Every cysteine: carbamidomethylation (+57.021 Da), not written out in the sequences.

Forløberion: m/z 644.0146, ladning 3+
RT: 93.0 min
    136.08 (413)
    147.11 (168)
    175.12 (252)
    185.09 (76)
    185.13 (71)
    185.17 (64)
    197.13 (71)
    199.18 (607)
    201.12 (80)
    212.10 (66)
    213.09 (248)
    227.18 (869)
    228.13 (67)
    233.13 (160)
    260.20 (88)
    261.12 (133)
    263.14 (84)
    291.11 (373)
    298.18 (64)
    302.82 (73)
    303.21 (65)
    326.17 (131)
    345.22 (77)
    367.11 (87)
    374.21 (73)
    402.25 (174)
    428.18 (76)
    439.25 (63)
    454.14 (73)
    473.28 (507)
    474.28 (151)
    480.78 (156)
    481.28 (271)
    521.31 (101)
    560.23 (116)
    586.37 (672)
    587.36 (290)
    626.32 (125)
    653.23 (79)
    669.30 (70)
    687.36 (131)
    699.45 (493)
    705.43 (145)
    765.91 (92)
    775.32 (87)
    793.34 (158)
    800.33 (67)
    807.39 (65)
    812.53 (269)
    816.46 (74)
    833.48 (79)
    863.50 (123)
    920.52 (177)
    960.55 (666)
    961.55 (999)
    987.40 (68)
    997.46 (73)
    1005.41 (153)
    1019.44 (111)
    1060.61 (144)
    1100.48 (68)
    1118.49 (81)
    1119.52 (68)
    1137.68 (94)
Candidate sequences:
1. QTSEPSYPDILLIAINR (0.99)
Elemental formula: C86H140N22O28
Bonds covered: 8 of 16
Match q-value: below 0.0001
Source protein: Unconventional myosin-VIIb (Myo7b, Q99MZ6)
Precursor neutral mass: 1929.022 Da
Order not shown by the fragments: Q1-Y7, P8-D9, I15-N16
Interpreted peaks: 586.37 y5+, 473.28 y4+, 699.45 y6+, 136.08 Imm-Y, 812.53 y7+, 175.12 y1+, 213.09 b2-NH3+, 402.25 y3+, 793.34 b7+, 1005.41 b9+, 326.17 PDI internal, 560.23 PSYPD internal, 775.32 b7-H2O+, 1118.49 b10+, 428.18 b4-H2O+, 1100.48 b10-H2O+, 987.40 b9-H2O+, 212.10 b2-H2O+, 439.25 PDIL internal

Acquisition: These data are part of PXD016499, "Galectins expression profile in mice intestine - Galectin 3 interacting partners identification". Sample species: Mus musculus. Sample details: strain: C57BL/6; material: jejunum enterocytes. The protein sample was treated with trypsin for digestion. The fragments were produced by HCD.